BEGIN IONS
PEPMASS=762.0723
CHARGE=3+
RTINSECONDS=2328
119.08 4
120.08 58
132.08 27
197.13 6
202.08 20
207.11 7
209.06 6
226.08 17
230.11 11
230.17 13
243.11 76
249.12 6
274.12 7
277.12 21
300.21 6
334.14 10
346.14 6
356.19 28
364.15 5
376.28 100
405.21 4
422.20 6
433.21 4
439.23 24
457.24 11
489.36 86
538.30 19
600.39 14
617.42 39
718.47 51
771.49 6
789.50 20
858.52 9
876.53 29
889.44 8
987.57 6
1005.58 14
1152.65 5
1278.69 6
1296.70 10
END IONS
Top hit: NQITVFEGVGSFESATQIK[+229.1629], probability 0.99
Modified residues: a TMT 6/10/11-plex tag on K19; Formula: C99[13C]4H163N24[15N]O33; Explained intensity: 88%; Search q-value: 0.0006; Precursor neutral mass: 2283.195 Da
Matched peaks:
- 120.08: Imm-F
- 226.08: b2-NH3
- 230.11: internal-TQ
- 230.17: tag ion
- 243.11: b2
- 249.12: internal-FE-CO
- 277.12: internal-FE
- 334.14: internal-FEG
- 346.14: internal-SFE-H2O
- 356.19: b3
- 364.15: internal-SFE
- 376.28: y1
- 433.21: internal-VFEG
- 439.23: b4-H2O
- 457.24: b4
- 489.36: y2
- 538.30: b5-H2O
- 600.39: y3-NH3
- 617.42: y3
- 718.47: y4
- 771.49: y5-H2O
- 789.50: y5
- 858.52: y6-H2O
- 876.53: y6
- 889.44: b8
- 987.57: y7-H2O
- 1005.58: y7
- 1152.65: y8
- 1278.69: y10-H2O
- 1296.70: y10

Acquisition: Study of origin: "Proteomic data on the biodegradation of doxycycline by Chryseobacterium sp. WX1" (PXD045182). Origin (species): Chryseobacterium sp. P567. Sample conditions: strain: WX1; material: cells; time: 24 h; medium: doxycycline degradation medium. Protease used: trypsin. Mass spectrometer: Orbitrap Exploris 480. Fragmentation method: HCD.